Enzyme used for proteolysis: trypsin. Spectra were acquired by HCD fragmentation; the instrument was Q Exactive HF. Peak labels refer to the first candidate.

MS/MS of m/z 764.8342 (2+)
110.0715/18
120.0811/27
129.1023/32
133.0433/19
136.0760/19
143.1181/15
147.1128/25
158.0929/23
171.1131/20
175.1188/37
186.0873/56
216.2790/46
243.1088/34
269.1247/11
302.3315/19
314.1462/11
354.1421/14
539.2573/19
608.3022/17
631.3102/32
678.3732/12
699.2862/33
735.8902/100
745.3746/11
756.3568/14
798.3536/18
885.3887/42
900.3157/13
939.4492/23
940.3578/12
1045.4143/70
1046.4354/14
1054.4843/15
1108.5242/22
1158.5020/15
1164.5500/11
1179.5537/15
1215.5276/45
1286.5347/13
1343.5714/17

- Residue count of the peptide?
  Residues: 15.

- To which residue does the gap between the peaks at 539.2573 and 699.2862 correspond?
  The spacing comes out at 160.0289. That corresponds to cysteine (C) with carbamidomethylation, residue mass 160.0306.

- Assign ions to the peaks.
  C(cam) immonium (133.0433), Y immonium (136.0760), int. GL-CO (143.1181), a2 (158.0929), int. GL (171.1131), y1 (175.1188), b2 (186.0873), b3 (243.1088), b4 (314.1462), b5-NH3 (354.1421), y5 (539.2573), y6 (699.2862), y7 (798.3536), y8 (885.3887), y9 (1045.4143), y10 (1158.5020), y11 (1215.5276), y13 (1343.5714)

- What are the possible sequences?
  {"NAGAGLC[Carbamidomethyl]SVC[Carbamidomethyl]GSGYR": "99%"}

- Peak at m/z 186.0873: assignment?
  m/z 186.0873 is due to b2, that is, the first 2 residues (NA), charge 1+.